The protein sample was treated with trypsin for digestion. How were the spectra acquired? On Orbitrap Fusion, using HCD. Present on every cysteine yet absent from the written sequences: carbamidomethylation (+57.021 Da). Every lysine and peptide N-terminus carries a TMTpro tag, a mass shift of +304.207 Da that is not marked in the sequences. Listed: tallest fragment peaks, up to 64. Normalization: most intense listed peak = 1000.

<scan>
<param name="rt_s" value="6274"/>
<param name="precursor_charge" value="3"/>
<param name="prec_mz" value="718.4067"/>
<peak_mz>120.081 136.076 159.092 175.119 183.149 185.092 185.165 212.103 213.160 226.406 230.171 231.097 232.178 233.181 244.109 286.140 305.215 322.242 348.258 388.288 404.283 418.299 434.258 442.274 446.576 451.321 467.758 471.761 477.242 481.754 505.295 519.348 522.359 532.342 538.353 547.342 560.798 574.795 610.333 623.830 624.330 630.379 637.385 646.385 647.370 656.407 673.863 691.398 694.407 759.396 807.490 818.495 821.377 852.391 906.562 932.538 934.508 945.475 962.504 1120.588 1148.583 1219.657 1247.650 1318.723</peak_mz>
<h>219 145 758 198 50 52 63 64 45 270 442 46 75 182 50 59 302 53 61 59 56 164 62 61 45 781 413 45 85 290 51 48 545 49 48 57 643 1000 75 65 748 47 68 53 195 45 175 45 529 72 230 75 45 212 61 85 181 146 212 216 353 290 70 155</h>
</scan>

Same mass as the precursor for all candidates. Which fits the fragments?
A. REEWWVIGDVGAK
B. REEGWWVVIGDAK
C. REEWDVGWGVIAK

B
Matched fragment ions of the b and y series: 2 for A, 13 for B and 2 for C.

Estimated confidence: 99%
Assigned peaks: 574.795 (b6^2) | 451.321 (y1) | 159.092 (Imm-W) | 624.330 (b7^2) | 522.359 (y2) | 694.407 (y4) | 1148.583 (b6) | 305.215 (cleaved tag) | 481.754 (b5^2) | 1219.657 (a7) | 807.490 (y5) | 1120.588 (a6) | 962.504 (b5) | 934.508 (a5) | 673.863 (b8^2) | 945.475 (b5-NH3) | 759.396 (b4-NH3) | 1247.650 (b7) | 637.385 (y3) | 185.165 (internal-VI-CO) | 906.562 (y6) | 286.140 (internal-IGD) | 244.109 (internal-GW) | 213.160 (internal-VI)